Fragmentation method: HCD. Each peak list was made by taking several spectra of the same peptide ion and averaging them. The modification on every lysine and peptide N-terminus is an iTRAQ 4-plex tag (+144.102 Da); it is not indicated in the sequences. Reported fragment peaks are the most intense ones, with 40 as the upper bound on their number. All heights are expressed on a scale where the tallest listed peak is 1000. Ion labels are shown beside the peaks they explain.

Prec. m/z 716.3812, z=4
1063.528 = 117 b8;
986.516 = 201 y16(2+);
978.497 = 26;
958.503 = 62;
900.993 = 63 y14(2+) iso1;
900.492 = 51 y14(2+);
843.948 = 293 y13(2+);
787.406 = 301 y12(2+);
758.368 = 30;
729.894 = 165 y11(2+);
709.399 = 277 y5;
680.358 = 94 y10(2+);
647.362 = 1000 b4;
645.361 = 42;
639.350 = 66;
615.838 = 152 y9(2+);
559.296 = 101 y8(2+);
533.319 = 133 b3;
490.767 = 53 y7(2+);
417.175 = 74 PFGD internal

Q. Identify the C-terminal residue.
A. It is lysine (K).

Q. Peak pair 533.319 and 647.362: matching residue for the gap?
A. Spacing 114.043 -> asparagine (N), residue mass 114.043.

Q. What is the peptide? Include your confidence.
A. QLFNPFGDILDVEIHRDPYTGK
Confidence in the match: 99%

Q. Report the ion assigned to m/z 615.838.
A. m/z 615.838: y9(2+), the last 9 residues (IHRDPYTGK), charge 2+.

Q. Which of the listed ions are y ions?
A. y5, y7, y8, y9, y10, y11, y12, y13, y14 and y16.

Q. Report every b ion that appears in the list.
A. b3, b4 and b8.